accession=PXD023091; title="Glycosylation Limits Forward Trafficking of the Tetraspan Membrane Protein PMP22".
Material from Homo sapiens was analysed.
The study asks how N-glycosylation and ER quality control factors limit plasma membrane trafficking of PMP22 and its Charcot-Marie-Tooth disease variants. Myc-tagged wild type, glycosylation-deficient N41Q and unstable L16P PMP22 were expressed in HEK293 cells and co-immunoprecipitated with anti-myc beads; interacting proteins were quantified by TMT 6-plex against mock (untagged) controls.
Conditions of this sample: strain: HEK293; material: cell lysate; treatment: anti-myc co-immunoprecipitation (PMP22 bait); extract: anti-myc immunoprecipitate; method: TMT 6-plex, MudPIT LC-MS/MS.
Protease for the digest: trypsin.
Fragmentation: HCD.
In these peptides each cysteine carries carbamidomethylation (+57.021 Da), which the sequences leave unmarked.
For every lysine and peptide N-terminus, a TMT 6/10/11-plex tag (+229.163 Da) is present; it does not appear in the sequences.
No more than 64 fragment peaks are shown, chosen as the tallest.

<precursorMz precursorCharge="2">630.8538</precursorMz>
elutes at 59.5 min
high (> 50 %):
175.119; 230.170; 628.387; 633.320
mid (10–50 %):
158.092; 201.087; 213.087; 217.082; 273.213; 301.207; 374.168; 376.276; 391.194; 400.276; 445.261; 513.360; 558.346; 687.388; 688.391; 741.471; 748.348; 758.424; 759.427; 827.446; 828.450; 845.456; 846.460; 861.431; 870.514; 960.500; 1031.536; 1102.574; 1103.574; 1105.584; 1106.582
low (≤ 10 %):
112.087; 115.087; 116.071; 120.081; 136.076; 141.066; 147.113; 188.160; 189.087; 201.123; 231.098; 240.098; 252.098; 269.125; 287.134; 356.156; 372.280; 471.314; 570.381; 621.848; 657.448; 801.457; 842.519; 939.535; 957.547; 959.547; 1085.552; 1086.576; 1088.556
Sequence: AVLDLESER (99%)
Modified residues: only the fixed ones | Molecular formula: C51[13C]4H94N13[15N]O19 | Intensity explained: 54% | Cleavages seen: 8 of 8 | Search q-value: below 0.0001 | From protein: Helicase-like transcription factor (HLTF, Q14527) | Protein positions: 572-580 | Precursor neutral mass: 1259.693 Da
Assignments: 112.087 -> immonium R-NH3 | 158.092 -> y1-NH3 | 175.119 -> y1 | 189.087 -> int(ES-CO) | 217.082 -> int(ES) | 230.170 -> tag ion | 273.213 -> a1 | 287.134 -> y2-NH3 | 301.207 -> b1 | 372.280 -> a2 | 374.168 -> y3-NH3 | 391.194 -> y3 | 400.276 -> b2 | 513.360 -> b3 | 621.848 -> p-H2O++ | 628.387 -> b4 | 633.320 -> y5 | 741.471 -> b5 | 748.348 -> y6 | 842.519 -> a6 | 861.431 -> y7 | 870.514 -> b6 | 939.535 -> b7-H2O | 957.547 -> b7 | 960.500 -> y8